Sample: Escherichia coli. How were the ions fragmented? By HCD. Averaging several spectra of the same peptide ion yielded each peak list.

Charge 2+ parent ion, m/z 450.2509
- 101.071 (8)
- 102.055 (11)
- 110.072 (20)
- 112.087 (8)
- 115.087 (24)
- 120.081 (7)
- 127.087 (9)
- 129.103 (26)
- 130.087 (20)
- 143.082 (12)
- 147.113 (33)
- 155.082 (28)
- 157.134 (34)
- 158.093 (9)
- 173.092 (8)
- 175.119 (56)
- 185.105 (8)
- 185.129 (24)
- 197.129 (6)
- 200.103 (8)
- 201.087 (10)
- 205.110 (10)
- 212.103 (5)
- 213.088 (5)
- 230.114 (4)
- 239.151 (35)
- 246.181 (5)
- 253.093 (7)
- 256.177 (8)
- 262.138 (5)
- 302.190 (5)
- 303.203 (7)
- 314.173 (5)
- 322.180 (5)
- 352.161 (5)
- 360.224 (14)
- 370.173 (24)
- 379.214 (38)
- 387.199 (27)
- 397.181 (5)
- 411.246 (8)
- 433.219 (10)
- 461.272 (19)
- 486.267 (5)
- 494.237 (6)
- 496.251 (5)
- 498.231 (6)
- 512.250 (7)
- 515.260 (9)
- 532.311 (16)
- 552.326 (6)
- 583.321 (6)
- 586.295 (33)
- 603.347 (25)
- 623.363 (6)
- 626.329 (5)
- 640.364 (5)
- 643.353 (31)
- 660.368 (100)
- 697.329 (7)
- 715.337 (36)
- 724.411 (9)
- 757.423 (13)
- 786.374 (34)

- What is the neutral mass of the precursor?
  A neutral mass of 898.487 Da follows from (m/z − 1.00728) × 2.

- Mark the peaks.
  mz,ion
115.087,a2
129.103,y1-H2O
130.087,y1-NH3
143.082,b2
147.113,y1
200.103,int. GAA
212.103,int. ATG-H2O
230.114,int. ATG
246.181,y2
303.203,y3
360.224,y4
379.214,y9++
461.272,y5
532.311,y6
603.347,y7
660.368,y8
757.423,y9

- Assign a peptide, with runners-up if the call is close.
  AAPGAATGGVK
Match probability: 99%

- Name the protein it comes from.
  Flagellar basal-body rod protein FlgC (flgC, P0ABX2), residues 53 to 63.

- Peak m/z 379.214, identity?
  The ion observed at m/z 379.214 is y9++. It represents the last 9 residues (PGAATGGVK), charge 2+.

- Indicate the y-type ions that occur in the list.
  y1, y2, y3, y4, y5, y6, y7, y8 and y9.